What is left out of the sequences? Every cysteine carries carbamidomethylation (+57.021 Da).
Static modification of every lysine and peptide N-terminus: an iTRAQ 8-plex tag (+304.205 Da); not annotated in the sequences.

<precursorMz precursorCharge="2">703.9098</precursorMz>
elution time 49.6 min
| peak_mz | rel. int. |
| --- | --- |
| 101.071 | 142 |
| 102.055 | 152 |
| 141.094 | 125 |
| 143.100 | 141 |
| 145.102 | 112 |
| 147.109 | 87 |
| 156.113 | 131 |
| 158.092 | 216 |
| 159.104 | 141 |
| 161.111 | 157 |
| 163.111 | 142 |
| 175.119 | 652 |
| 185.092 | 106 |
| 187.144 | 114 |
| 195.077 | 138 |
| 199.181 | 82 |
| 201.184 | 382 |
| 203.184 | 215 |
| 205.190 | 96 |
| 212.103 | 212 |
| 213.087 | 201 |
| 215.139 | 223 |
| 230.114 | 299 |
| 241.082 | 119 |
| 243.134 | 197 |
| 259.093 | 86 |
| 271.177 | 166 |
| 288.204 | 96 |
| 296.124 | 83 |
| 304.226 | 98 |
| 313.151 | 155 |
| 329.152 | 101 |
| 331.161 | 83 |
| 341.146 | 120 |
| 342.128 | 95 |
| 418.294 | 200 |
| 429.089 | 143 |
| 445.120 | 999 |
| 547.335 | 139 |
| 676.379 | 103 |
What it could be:
1) LEETQTLLR, probability 99%
Modifications: only the fixed ones | Formula: C54[13C]7H107N16[15N]O20 | Theoretical neutral mass: 1405.8083 Da | Mass error: -2.3 ppm | Explained intensity: 29% | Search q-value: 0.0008 | Measured neutral mass: 1405.805 Da | Residues whose order the peaks leave open: T4-L7
Interpreted peaks: {"101.071": "imm. Q", "102.055": "imm. E", "158.092": "y1-NH3", "175.119": "y1", "271.177": "y2-NH3", "288.204": "y2", "313.151": "int. TQT-H2O", "331.161": "int. TQT", "418.294": "b1", "547.335": "b2", "676.379": "b3"}

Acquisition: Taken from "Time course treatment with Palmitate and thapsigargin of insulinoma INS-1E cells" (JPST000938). The specimen is from Rattus rattus. Sample conditions: material: INS-1E insulinoma cells; strain: INS-1E. The proteins were cleaved with trypsin. Spectra were recorded on LTQ Orbitrap Velos using HCD fragmentation.